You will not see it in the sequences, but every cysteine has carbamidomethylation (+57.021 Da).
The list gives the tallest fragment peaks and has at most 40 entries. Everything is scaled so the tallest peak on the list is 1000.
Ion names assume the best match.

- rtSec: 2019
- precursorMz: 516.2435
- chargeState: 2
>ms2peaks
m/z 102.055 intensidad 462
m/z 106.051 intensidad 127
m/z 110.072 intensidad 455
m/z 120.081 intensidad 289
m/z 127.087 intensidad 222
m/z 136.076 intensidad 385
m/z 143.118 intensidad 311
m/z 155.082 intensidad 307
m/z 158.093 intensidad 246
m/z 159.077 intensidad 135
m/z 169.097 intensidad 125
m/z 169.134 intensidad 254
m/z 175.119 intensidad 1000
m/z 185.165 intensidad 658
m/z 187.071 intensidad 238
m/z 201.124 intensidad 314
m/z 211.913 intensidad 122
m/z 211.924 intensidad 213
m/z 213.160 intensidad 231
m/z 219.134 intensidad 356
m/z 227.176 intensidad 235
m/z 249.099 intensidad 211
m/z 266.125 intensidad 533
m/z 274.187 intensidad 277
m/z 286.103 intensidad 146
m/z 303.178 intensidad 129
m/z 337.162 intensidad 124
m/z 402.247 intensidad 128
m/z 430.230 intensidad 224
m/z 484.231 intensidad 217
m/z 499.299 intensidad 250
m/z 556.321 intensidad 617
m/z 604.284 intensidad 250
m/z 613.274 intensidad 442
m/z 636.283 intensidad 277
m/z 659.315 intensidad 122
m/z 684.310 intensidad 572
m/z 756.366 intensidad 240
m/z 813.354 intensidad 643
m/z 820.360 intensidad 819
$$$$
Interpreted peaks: y1 = 106.05, y2 = 219.13, b2 = 266.13, b3 = 337.16, b4 = 484.23, b5 = 613.27, b6 = 684.31, b7 = 813.35, y2-H2O = 201.12, b2-NH3 = 249.10, imm. E = 102.06, imm. H = 110.07, imm. F = 120.08
Matches: {"HQAFEAELS": 0.99}
Chemical formula: C45H66N12O16 | Monoisotopic mass: 1030.4720 Da | Explained intensity: 37% | Backbone bonds with an ion: 7 of 8 | Protein's organism: Homo sapiens | Neutral mass: 1030.472 Da | Order taken from the database: H1-Q2

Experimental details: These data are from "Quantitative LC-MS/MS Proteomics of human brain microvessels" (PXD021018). The sample is from Homo sapiens. Label-free quantitative proteomics of microvessels isolated from human brain samples to measure drug-metabolizing enzymes, transporters and other proteins for use in physiologically based pharmacokinetic models. The samples are individual donor brains. The sample: material: brain microvessels; extract: tryptic peptides (FASP). Enzymatic digestion was performed using trypsin. Spectra were recorded on Q Exactive HF using HCD fragmentation.